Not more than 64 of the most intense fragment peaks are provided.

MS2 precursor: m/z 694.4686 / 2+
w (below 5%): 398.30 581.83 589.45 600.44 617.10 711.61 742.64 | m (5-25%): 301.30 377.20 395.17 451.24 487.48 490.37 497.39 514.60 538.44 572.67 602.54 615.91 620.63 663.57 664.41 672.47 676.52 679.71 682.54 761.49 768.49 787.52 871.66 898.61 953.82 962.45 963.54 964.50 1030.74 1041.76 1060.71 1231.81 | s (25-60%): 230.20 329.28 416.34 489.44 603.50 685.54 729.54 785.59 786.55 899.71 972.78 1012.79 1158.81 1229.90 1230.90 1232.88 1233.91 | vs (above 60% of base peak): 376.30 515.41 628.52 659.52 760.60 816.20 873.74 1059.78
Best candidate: (+229.16)-VSVLTGIIK(+229.16)
Confidence in the match: 99%
Modifications: a TMT 6/10/11-plex tag on the N-terminus and a TMT 6/10/11-plex tag on K9; Monoisotopic mass: 1386.9216 Da; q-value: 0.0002; Taxon: Homo sapiens; Order not shown by the fragments: none
Fragment matches:
376.30,y1
489.44,y2
602.54,y3
659.52,y4
760.60,y5
873.74,y6
972.78,y7
1059.78,y8
329.28,b1
416.34,b2
515.41,b3
628.52,b4
729.54,b5
786.55,b6
899.71,b7
1012.79,b8
742.64,y5-H2O
1041.76,y8-H2O
398.30,b2-H2O
497.39,b3-H2O
711.61,b5-H2O
768.49,b6-H2O
301.30,a1
487.48,a3
600.44,a4
871.66,a7
685.54,p-H2O^2
377.20,y1 13C
490.37,y2 13C
761.49,y5 13C
787.52,b6 13C
1060.71,y8 13C

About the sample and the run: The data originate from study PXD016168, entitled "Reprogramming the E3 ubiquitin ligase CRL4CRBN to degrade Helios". Material from Homo sapiens was analysed. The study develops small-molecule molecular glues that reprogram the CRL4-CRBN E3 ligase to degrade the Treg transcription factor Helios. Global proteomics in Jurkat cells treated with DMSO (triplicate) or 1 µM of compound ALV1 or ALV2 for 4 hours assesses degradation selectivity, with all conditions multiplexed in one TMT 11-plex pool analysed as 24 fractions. Sample conditions: run type: fraction series; strain: Jurkat; material: cells; health: T-cell acute lymphoblastic leukemia cell line; time: 4 hours; tmt channels: vehicle (DMSO) x3, ALV1 1 µM, ALV2 1 µM; fraction: 18. The peptides come from proteins digested with trypsin. Instrument = Orbitrap Fusion Lumos; fragmentation = CID. MS2 resolution: low (0.5 m/z tolerance).